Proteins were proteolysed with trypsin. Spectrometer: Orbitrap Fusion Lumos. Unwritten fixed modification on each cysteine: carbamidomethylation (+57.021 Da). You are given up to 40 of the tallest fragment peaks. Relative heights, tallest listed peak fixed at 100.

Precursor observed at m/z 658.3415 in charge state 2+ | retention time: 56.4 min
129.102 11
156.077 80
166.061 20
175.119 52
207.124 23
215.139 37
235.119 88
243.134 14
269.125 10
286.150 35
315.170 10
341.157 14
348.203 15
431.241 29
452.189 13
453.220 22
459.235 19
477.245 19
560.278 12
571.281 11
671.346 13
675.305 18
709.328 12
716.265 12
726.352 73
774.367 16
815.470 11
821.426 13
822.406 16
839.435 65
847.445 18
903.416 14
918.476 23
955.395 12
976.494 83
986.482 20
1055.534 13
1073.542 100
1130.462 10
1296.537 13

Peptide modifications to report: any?
No reportable modification.

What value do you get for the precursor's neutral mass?
Take the m/z, subtract 1.00728, multiply what remains by 2, and you get 1314.668 Da.

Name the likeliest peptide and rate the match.
ELPHLGSIQNAH
Estimated confidence: 0.99

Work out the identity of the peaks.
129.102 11 ?
156.077 80 y1
166.061 20 ?
175.119 52 ?
207.124 23 PH-CO internal
215.139 37 a2
235.119 88 PH internal
243.134 14 b2
269.125 10 ?
286.150 35 ?
315.170 10 b6-H2O²⁺
341.157 14 y3
348.203 15 LPH internal
431.241 29 ?
452.189 13 y4-NH3
453.220 22 ?
459.235 19 b4-H2O
477.245 19 b4
560.278 12 ?
571.281 11 ?
671.346 13 ?
675.305 18 ?
709.328 12 y7-NH3
716.265 12 ?
726.352 73 y7
774.367 16 ?
815.470 11 ?
821.426 13 y8-H2O
822.406 16 y8-NH3
839.435 65 y8
847.445 18 ?
903.416 14 ?
918.476 23 ?
955.395 12 ?
976.494 83 y9
986.482 20 ?
1055.534 13 y10-H2O
1073.542 100 y10
1130.462 10 ?
1296.537 13 ?